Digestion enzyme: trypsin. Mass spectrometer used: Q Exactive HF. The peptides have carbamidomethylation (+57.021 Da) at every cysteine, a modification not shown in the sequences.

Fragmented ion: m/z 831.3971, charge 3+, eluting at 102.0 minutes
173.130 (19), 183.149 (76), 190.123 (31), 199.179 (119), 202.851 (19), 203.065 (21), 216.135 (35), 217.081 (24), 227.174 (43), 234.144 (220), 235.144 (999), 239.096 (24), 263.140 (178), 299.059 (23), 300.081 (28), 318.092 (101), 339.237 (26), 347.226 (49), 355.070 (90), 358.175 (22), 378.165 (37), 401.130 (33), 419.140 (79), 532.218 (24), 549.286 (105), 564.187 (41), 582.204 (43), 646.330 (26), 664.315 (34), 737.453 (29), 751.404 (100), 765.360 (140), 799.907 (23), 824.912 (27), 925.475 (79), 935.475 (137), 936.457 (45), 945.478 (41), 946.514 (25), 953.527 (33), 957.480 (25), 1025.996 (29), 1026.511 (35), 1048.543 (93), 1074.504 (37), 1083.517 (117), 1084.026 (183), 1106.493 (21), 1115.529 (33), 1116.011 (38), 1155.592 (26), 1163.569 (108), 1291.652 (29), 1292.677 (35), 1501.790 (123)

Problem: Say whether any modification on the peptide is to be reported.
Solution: Yes. The peptide carries the following: oxidation on M8.

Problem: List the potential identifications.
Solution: YVDSDYTM[Oxidation]PIKDLGITDSDISK, 99%

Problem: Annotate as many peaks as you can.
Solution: 235.144 (a2), 234.144 (y2), 1084.026 (y20-CH4SO^2 M+1), 263.140 (b2), 765.360 (y7), 935.475 (y9), 1501.790 (y14), 1083.517 (y20-CH4SO^2), 1163.569 (y11), 549.286 (y5), 318.092 (DSD internal), 751.404 (y14^2), 1048.543 (y10), 419.140 (TDSD internal), 347.226 (y3), 378.165 (b3), 216.135 (y2-H2O), 664.315 (y6), 1115.529 (y20^2), 1291.652 (y12), 300.081 (DSD-H2O internal), 824.912 (y15^2), 646.330 (y12^2), 339.237 (PIK internal), 217.081 (TD internal), 358.175 (M[Oxidation]PI internal), 203.065 (DS internal), 1106.493 (y20-H2O^2)

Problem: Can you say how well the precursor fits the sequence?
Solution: The m/z should be 831.3965 in theory, so the error is +0.7 ppm.

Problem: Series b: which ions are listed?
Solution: b2 and b3.

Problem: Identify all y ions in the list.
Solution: y2, y3, y5, y6, y7, y9, y10, y11, y12, y14, y15 and y20.